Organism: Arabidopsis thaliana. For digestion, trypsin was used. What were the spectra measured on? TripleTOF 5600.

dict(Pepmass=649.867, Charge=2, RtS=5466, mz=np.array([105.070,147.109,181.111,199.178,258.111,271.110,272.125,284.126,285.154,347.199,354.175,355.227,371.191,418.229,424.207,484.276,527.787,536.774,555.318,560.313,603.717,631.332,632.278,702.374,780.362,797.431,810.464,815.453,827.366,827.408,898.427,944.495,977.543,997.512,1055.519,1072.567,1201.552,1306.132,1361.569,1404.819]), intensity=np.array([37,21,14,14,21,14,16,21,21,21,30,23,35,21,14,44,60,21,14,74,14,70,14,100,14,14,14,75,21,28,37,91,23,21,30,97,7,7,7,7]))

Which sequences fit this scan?
LIQELAAAAAAEK - 99%

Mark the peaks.
y3 347.20 | y4 418.23 | y6 560.31 | y7 631.33 | y8 702.37 | y9 815.45 | y10 944.50 | y11 1072.57 | b4 484.28 | b8 810.46 | y11-17 1055.52 | y11-18^2+ 527.79 | a2 199.18 | AAE internal 272.13 | AAAA internal 285.15 | IQE internal 371.19

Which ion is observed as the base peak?
The ion y8 accounts for m/z 702.374: the last 8 residues (AAAAAAEK), charge 1+.